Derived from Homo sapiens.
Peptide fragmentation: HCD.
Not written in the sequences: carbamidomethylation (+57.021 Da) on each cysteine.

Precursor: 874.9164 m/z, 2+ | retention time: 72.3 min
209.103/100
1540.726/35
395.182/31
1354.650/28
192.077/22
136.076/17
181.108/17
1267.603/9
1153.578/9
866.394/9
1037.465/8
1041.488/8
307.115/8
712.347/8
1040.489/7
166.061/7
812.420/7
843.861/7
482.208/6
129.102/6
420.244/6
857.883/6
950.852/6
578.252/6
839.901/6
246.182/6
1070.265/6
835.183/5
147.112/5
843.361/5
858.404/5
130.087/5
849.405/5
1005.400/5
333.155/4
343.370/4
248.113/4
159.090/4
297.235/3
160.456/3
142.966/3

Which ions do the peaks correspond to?
147.112 = y1, 246.182 = y2, 420.244 = y4, 712.347 = y6, 1040.489 = y9, 1153.578 = y10, 1267.603 = y11, 1354.650 = y12, 1540.726 = y13, 209.103 = b2, 395.182 = b3, 482.208 = b4, 1037.465 = b9, 129.102 = y1-H2O, 130.087 = y1-NH3, 578.252 = b5-H2O, 181.108 = a2, 866.394 = precursor-NH3++, 136.076 = imm Y, 159.090 = imm W, 1041.488 = y9 iso1

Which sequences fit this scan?
AHWSNINDVYESSVK, probability 99%

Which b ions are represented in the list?
b2, b3, b4 and b9.

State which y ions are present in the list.
y1, y2, y4, y6, y9, y10, y11, y12 and y13.

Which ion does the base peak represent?
m/z 209.103 is assigned as b2, that is, the first 2 residues (AH), charge 1+.